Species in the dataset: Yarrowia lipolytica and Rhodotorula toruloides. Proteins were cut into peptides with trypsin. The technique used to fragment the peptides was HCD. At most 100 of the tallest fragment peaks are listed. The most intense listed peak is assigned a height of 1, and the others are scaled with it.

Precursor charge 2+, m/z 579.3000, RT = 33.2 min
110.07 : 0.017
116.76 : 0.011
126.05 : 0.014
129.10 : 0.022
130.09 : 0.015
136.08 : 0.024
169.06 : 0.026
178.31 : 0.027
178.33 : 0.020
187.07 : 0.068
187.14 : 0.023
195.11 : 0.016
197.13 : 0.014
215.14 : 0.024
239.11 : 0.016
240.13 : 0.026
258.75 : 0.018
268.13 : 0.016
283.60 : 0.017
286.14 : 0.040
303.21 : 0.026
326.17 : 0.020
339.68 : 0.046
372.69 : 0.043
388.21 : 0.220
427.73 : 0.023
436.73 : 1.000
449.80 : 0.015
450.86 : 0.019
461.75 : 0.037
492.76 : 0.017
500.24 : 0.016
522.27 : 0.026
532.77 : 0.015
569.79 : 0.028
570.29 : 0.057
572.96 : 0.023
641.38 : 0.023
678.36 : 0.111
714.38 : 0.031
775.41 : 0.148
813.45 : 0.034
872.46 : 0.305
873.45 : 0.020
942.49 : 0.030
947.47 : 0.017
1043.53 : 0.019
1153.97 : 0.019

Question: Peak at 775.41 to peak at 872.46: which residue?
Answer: A difference of 97.05 is observed; it matches proline (P), residue mass 97.05.

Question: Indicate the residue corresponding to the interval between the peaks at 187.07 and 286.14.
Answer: The spacing of 99.07 matches valine (V), whose residue mass is 99.07.

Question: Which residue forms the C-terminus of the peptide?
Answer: Lysine (K)

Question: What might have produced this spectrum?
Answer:
1. EGVPPPYDRK 0.99

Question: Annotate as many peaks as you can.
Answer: 129.10 is y1-H2O | 130.09 is y1-NH3 | 136.08 is Y immonium | 169.06 is b2-H2O | 187.07 is b2 | 195.11 is int(PP) | 197.13 is int(VP) | 268.13 is b3-H2O | 286.14 is b3 | 303.21 is y2 | 339.68 is y5²⁺ | 388.21 is y6²⁺ | 436.73 is y7²⁺ | 678.36 is y5 | 775.41 is y6 | 872.46 is y7

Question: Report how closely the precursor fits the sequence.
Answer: Using the theoretical m/z of 579.3011, one obtains an error of -1.9 ppm.

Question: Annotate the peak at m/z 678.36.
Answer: m/z 678.36 is identified as y5, representing the last 5 residues (PYDRK), charge 1+.

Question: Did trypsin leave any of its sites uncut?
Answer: Yes, 1: after R9.

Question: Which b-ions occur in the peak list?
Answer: b2 and b3.